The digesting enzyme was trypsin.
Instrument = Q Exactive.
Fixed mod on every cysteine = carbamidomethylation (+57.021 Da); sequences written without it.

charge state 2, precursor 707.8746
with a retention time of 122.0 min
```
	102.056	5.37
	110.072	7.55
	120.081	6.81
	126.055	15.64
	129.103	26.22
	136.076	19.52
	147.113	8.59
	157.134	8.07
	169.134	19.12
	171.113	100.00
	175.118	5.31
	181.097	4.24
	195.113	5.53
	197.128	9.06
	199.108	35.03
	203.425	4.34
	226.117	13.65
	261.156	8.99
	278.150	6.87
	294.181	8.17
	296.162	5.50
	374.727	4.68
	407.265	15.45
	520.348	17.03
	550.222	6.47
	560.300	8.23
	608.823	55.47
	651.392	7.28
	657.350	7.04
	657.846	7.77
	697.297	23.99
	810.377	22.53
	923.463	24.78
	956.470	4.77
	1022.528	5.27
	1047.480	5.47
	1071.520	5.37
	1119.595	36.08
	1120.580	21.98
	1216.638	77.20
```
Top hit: unassigned
Precursor neutral mass: 1413.735 Da